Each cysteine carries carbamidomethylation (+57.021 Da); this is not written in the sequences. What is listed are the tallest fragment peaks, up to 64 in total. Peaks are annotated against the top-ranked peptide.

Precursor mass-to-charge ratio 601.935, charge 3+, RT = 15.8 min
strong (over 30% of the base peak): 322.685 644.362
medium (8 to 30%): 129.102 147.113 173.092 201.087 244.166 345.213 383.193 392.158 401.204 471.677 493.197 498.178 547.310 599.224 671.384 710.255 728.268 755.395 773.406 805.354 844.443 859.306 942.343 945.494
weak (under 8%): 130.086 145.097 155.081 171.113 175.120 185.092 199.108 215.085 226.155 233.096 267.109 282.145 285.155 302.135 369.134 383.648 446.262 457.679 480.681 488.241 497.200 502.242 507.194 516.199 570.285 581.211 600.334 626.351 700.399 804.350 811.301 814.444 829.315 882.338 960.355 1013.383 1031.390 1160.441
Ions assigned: 147.113 (y1) | 244.166 (y2) | 345.213 (y3) | 446.262 (y4) | 547.310 (y5) | 644.362 (y6) | 322.685 (y6(2+)) | 773.406 (y7) | 844.443 (y8) | 945.494 (y9) | 369.134 (b3) | 498.178 (b4) | 599.224 (b5) | 728.268 (b6) | 859.306 (b7) | 960.355 (b8) | 480.681 (b8(2+)) | 1031.390 (b9) | 516.199 (b9(2+)) | 1160.441 (b10) | 129.102 (y1-H2O) | 130.086 (y1-NH3) | 226.155 (y2-H2O) | 626.351 (y6-H2O) | 755.395 (y7-H2O) | 581.211 (b5-H2O) | 710.255 (b6-H2O) | 942.343 (b8-H2O) | 471.677 (b8-H2O(2+)) | 1013.383 (b9-H2O) | 507.194 (b9-H2O(2+)) | 145.097 (internal TA-CO) | 155.081 (internal TA-H2O) | 171.113 (internal PT-CO) | 173.092 (internal TA) | 199.108 (internal PT) | 201.087 (internal AE) | 215.085 (internal MT-H2O) | 233.096 (internal MT) | 267.109 (internal HE) | 302.135 (internal TAE) | 401.204 (internal PTTT) | 497.200 (internal HETE)
Top candidate: ACHETEMTAEPTTTPK
Posterior probability: 99%
Modifications: only the fixed ones
Chemical formula: C73H118N20O29S2
Intensity explained: 80%
Backbone bonds with an ion: 13 of 15
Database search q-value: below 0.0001
Source protein: NAD(P)-binding protein (GPY51_09180, A0A6L9JMM9)
Residues: 361-376
Measured neutral mass: 1802.783 Da
Residues the ladder does not order: A1-H3

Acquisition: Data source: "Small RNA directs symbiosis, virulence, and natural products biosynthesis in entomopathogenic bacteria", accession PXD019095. The sample comes from Photorhabdus laumondii. The digest was prepared with trypsin. These spectra were measured on Q Exactive.